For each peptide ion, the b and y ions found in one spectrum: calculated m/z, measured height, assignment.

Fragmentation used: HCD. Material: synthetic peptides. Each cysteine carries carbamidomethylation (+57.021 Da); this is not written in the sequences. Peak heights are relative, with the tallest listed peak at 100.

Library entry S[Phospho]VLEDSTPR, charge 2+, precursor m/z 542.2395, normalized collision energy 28
* 175.119 <2> y1
* 267.074 <15> b2
* 272.172 <13> y2
* 373.219 <8> y3
* 380.158 <10> b3
* 409.206 <26> y7^2
* 460.251 <22> y4
* 575.278 <54> y5
* 704.321 <100> y6
* 817.405 <62> y7
* 916.473 <3> y8

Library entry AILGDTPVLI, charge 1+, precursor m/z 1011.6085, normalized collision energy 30
* 185.128 <24> b2
* 245.186 <38> y2
* 298.213 <13> b3
* 441.307 <100> y4
* 470.261 <15> b5
* 542.355 <12> y5
* 571.309 <45> b6
* 767.430 <35> b8
* 880.514 <14> b9

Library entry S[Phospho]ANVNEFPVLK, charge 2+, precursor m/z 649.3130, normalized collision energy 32
* 147.113 <27> y1
* 239.043 <5> b2
* 260.197 <27> y2
* 353.086 <13> b3
* 359.265 <4> y3
* 452.154 <4> b4
* 456.318 <77> y4
* 603.386 <37> y5
* 695.240 <1> b6
* 732.429 <25> y6
* 846.472 <100> y7
* 945.540 <68> y8
* 1059.583 <8> y9
* 1130.620 <2> y10

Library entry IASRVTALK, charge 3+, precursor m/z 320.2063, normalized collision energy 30
* 147.113 <100> y1
* 185.128 <5> b2
* 260.197 <23> y2
* 331.234 <4> y3
* 387.745 <21> y7^2
* 423.264 <84> y8^2
* 432.282 <4> y4
* 531.350 <4> y5
* 628.378 <14> b6
* 699.415 <66> b7
* 774.483 <3> y7

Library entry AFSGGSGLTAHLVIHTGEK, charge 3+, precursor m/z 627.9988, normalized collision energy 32
* 147.113 <2> y1
* 219.113 <27> b2
* 276.155 <1> y2
* 306.145 <4> b3
* 333.177 <7> y3
* 434.225 <13> y4
* 517.293 <5> y9^2
* 552.812 <3> y10^2
* 571.283 <14> y5
* 603.336 <8> y11^2
* 659.878 <3> y12^2
* 684.367 <11> y6
* 688.388 <10> y13^2
* 731.904 <10> y14^2
* 760.415 <16> y15^2
* 783.436 <13> y7
* 788.926 <33> y16^2
* 832.442 <100> y17^2
* 896.520 <13> y8
* 905.976 <2> y18^2
* 1033.579 <13> y9
* 1104.616 <7> y10
* 1205.664 <9> y11

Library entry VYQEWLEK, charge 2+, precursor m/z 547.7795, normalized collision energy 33
* 147.113 <42> y1
* 263.139 <20> b2
* 276.155 <30> y2
* 389.239 <37> y3
* 391.198 <5> b3
* 416.714 <3> y6^2
* 498.245 <8> y7^2
* 575.319 <52> y4
* 704.361 <51> y5
* 706.320 <2> b5
* 832.420 <100> y6
* 995.483 <66> y7

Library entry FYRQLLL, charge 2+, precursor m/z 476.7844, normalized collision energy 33
* 132.102 <36> y1
* 245.186 <16> y2
* 298.153 <14> b4^2
* 311.139 <2> b2
* 354.695 <4> b5^2
* 467.240 <18> b3
* 595.299 <44> b4
* 642.430 <14> y5
* 708.383 <100> b5
* 805.493 <14> y6
* 821.467 <34> b6

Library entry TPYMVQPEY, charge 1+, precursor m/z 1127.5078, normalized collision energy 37
* 182.081 <4> y1
* 199.108 <34> b2
* 311.124 <3> y2
* 362.171 <100> b3
* 408.177 <12> y3
* 493.212 <44> b4
* 592.280 <9> b5

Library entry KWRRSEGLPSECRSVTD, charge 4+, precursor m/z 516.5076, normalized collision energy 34
* 134.045 <100> y1
* 235.092 <49> y2
* 314.196 <2> b4^2
* 357.712 <2> b5^2
* 370.877 <4> b9^3
* 422.233 <7> b6^2
* 450.744 <9> b7^2
* 507.286 <67> b8^2
* 548.279 <41> b13^3
* 577.294 <85> y5
* 599.328 <21> b10^2
* 610.313 <63> b15^3
* 643.995 <52> b16^3
* 663.849 <26> b11^2
* 737.325 <14> y6
* 866.367 <4> y7

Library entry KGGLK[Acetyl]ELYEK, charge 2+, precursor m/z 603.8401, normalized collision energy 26
* 147.113 <32> y1
* 186.124 <7> b2
* 276.155 <24> y2
* 356.229 <6> b4
* 384.734 <5> b7^2
* 439.219 <19> y3
* 466.266 <2> b8^2
* 526.335 <8> b5
* 530.787 <2> b9^2
* 539.793 <2> y9^2
* 552.303 <16> y4
* 655.377 <17> b6
* 681.345 <11> y5
* 768.461 <34> b7
* 851.451 <17> y6
* 931.525 <43> b8
* 964.535 <2> y7
* 1021.556 <18> y8
* 1060.567 <55> b9
* 1078.578 <100> y9

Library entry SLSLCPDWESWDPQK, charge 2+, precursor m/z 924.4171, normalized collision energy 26
* 147.113 <2> y1
* 201.123 <12> b2
* 288.155 <16> b3
* 372.224 <26> y3
* 401.239 <9> b4
* 487.251 <10> y4
* 561.270 <14> b5
* 644.286 <8> y10^2
* 673.330 <3> y5
* 724.301 <30> y11^2
* 760.362 <11> y6
* 773.350 <1> b7
* 780.843 <4> y12^2
* 824.359 <9> y13^2
* 889.405 <9> y7
* 959.429 <1> b8
* 1075.484 <6> y8
* 1088.472 <2> b9
* 1190.511 <4> y9
* 1287.564 <100> y10
* 1447.595 <24> y11
* 1476.610 <2> b12
* 1560.679 <2> y12
* 1647.711 <2> y13

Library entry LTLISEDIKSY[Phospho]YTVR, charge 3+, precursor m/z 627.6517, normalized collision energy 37
* 175.119 <22> y1
* 215.139 <43> b2
* 274.187 <6> y2
* 328.223 <5> b3
* 375.235 <5> y3
* 434.684 <1> y6^2
* 498.731 <30> y7^2
* 538.298 <10> y4
* 555.273 <30> y8^2
* 612.787 <15> y9^2
* 672.328 <3> b11^2
* 677.308 <5> y10^2
* 720.824 <72> y11^2
* 777.366 <34> y12^2
* 781.328 <17> y5
* 833.908 <21> y13^2
* 868.360 <100> y6
* 884.432 <12> y14^2
* 996.455 <66> y7
* 1109.539 <21> y8
* 1224.566 <14> y9
* 1353.609 <4> y10
* 1440.641 <16> y11
* 1553.725 <2> y12